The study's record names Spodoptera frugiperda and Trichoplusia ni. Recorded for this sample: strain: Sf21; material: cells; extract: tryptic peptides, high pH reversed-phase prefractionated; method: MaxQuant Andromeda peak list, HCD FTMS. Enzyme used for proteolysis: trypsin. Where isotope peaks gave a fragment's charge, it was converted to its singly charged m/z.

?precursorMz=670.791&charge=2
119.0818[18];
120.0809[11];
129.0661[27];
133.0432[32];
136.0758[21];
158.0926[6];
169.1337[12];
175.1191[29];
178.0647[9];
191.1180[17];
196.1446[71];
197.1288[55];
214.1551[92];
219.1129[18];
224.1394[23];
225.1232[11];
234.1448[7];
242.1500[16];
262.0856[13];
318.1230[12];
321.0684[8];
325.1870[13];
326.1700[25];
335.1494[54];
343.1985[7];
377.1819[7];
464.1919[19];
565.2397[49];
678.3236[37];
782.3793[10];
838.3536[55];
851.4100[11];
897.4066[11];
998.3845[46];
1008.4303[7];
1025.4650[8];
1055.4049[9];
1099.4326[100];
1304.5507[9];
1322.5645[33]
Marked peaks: y1+ +R 175.1191, y2+ +C(cam) 335.1494, y3+ +E 464.1919, y4+ +T 565.2397, y5+ +L 678.3236, y6+ +C(cam) 838.3536, y7+ +C(cam) 998.3845, y8+ +T 1099.4326, b2+ +QI 242.1500, b3+ +T 343.1985, y1-NH3+ 158.0926, y2-NH3+ 318.1230, b2-H2O+ 224.1394, b2-NH3+ 225.1232, b3-H2O+ 325.1870, b3-NH3+ 326.1700, a2+ 214.1551, internal TC(cam) 262.0856, internal C(cam)C(cam) 321.0684, immonium C(cam) 133.0432
Best match: QITC(cam)C(cam)LTEC(cam)R
Est. probability: 0.99
Mods: carbamidomethylation on C4, carbamidomethylation on C5 and carbamidomethylation on C9 | Theoretical neutral mass: 1339.5683 Da | Intensity explained: 64% | Residues whose order the peaks leave open: Q1-I2